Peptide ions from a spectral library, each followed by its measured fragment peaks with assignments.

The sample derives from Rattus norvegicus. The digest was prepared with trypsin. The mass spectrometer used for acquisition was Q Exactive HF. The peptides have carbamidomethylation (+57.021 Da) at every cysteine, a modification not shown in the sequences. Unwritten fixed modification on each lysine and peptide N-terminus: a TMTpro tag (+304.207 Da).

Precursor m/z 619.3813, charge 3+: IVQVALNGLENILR
- 120.08 52
- 136.08 22
- 143.12 20 = internal-VA-CO
- 157.13 31 = internal-AL-CO
- 171.11 22 = internal-VA
- 172.07 20 = internal-NG
- 175.12 106 = y1+
- 183.11 20
- 184.07 11
- 185.13 16 = internal-AL
- 200.14 18 = internal-VQ-CO
- 228.13 58 = internal-VQ
- 230.17 20
- 233.18 13
- 244.09 27 = internal-EN
- 271.18 24 = y2-NH3+
- 285.16 29 = internal-LNG
- 288.20 43 = y2+
- 305.21 46 = cleaved tag
- 348.26 83
- 353.22 26
- 357.18 23 = internal-LEN
- 366.27 13
- 390.30 61 = a1+
- 392.25 17
- 401.29 21 = y3+
- 414.20 14 = internal-NGLE
- 418.30 325 = b1+
- 446.23 11
- 451.32 47
- 498.30 19 = y4-NH3+
- 515.33 106 = y4+
- 517.37 453 = b2+
- 534.39 67
- 562.35 15
- 617.43 44 = a3+
- 624.30 14
- 626.36 24 = y5-H2O+
- 636.37 15
- 641.33 12
- 644.37 184 = y5+
- 644.42 16
- 645.43 999 = b3+
- 716.50 32 = a4+
- 727.47 13 = b4-NH3+
- 744.49 328 = b4+
- 757.46 83 = y6+
- 798.51 17 = b5-NH3+
- 814.48 303 = y7+
- 815.53 297 = b5+
- 824.46 17
- 893.48 38
- 911.49 126 = y8-NH3+
- 928.52 484 = y8+
- 928.61 17 = b6+
- 939.49 45
- 1024.58 105 = y9-NH3+
- 1041.60 261 = y9+
- 1052.57 12
- 1095.62 76 = y10-NH3+
- 1099.68 64 = b8+
- 1112.64 139 = y10+
- 1194.68 21 = y11-NH3+
- 1211.71 42 = y11+
Certainty: 99%

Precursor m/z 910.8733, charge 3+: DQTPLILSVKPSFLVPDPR
- 175.12 90 = y1+
- 230.17 26
- 233.18 15
- 254.16 22 = y2-H2O+
- 255.15 38 = y2-NH3+
- 272.17 999 = y2+
- 305.21 27 = cleaved tag
- 388.29 24
- 420.24 61 = b1+
- 445.24 13 = internal-PSFL
- 484.25 15 = y4+
- 544.31 14 = internal-PSFLV
- 548.30 40 = b2+
- 605.32 11
- 619.41 18 = internal-SVK
- 621.35 19 = a3+
- 631.34 14 = b3-H2O+
- 649.35 121 = b3+
- 728.39 10 = b4-H2O+
- 732.49 17 = internal-LSVK
- 831.49 15 = a5+
- 859.48 88 = b5+
- 972.57 99 = b6+
- 976.61 19
- 1027.56 110 = y9+
- 1055.72 41
- 1063.65 11
- 1085.65 66 = b7+
- 1154.67 18 = b8-H2O+
- 1162.72 13
- 1172.68 31 = b8+
- 1188.69 50
- 1253.74 34 = b9-H2O+
- 1271.76 25 = b9+
- 1275.80 11
- 1288.77 15
- 1374.80 35
- 1459.86 32 = y10+
- 1487.88 24
- 1542.92 38
- 1546.93 29
- 1558.93 13 = y11+
- 1645.96 40 = y12+
- 1676.06 30 = a10+
- 1704.05 225 = b10+
- 1759.04 23 = y13+
- 1811.10 25
- 1887.14 29
- 2006.21 22
- 2016.20 12
- 2034.21 45
- 2081.26 10
- 2082.26 21 = y16+
- 2120.30 12
- 2147.29 88
- 2246.36 100
- 2298.30 28
- 2302.32 19
- 2440.43 10
- 2458.44 171
- 2569.47 77
- 2573.49 69
- 2729.60 125
Certainty: 99%